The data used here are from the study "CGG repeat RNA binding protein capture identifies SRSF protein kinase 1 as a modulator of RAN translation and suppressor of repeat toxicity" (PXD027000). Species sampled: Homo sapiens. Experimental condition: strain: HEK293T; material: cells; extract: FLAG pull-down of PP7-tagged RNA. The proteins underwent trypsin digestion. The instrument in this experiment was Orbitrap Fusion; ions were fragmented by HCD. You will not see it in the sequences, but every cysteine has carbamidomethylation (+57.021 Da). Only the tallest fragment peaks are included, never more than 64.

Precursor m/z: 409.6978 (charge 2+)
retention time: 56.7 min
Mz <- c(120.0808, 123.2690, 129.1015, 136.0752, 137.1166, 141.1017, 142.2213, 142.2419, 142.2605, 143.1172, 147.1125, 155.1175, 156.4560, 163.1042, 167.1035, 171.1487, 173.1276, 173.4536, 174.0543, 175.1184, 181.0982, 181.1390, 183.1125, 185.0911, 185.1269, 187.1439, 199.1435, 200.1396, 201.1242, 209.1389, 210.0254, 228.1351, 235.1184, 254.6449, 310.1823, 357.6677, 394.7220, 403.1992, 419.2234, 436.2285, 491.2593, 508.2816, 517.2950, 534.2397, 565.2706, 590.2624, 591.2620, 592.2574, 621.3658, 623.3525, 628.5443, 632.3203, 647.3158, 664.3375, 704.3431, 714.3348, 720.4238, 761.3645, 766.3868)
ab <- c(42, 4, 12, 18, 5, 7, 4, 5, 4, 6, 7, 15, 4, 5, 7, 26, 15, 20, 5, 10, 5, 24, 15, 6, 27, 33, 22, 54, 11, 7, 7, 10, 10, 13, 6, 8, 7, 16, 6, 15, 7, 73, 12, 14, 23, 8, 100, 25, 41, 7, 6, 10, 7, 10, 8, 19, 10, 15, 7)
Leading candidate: NLGMSMR(+10) (confidence 0.99)
Modifications: a heavy SILAC label on R7
Molecular formula: C25[13C]6H57N7[15N]4O10S2
Matched intensity: 25%
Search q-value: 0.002
Protein's organism: Homo sapiens
Measured neutral mass: 817.381 Da
Stretches of unproven order: S5-M6
Assigned peaks: 185.1269: y(1) | 403.1992: y(3) | 534.2397: y(4) | 591.2620: y(5) | 704.3431: y(6) | 228.1351: b(2) | 200.1396: a(2)